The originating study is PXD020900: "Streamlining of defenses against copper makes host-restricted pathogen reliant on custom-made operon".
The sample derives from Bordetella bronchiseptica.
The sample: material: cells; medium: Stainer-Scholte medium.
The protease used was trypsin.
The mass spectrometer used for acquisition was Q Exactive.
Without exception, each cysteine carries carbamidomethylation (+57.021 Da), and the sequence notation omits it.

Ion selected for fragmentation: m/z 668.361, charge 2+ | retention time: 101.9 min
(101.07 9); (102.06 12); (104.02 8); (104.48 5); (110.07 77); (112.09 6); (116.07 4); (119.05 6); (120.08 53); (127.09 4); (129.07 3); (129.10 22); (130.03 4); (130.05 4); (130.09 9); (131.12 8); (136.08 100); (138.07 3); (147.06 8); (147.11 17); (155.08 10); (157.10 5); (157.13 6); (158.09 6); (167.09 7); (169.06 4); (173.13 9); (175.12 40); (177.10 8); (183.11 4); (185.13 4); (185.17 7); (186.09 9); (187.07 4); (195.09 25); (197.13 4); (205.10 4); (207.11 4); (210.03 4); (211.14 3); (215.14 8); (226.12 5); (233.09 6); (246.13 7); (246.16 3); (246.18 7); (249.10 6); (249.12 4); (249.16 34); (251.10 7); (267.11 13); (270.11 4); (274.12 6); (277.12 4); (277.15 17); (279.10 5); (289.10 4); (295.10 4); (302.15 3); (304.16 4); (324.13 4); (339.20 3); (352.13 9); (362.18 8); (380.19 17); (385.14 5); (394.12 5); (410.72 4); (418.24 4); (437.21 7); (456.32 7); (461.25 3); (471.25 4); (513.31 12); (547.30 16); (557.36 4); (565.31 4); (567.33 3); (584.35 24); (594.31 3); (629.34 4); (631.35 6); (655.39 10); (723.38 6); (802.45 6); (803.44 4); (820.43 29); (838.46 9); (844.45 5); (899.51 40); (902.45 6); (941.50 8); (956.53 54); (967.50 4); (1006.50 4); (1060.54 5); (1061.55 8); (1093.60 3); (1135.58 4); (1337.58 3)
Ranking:
1. IEHGPFAPGALAR (99%)
Modifications: none; Formula: C61H94N18O16; Theoretical neutral mass: 1334.7095 Da; Explained intensity: 39%; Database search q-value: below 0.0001; Protein: PF06097 family protein (L490_0613, A0ABR4RM53); Residues: 95-107; Protein's organism: Bordetella bronchiseptica
Marked peaks: 102.06 imm(E) | 110.07 imm(H) | 112.09 imm(R-NH3) | 120.08 imm(F) | 158.09 y1-NH3 | 175.12 y1 | 215.14 a2 | 226.12 internal APG | 246.16 y2 | 302.15 internal GPF | 324.13 internal EHG | 339.20 internal PGAL | 362.18 b3-H2O | 380.19 b3 | 437.21 b4 | 547.30 y11²⁺ | 567.33 y6-NH3 | 584.35 y6 | 655.39 y7 | 802.45 y8 | 899.51 y9 | 956.53 y10 | 1093.60 y11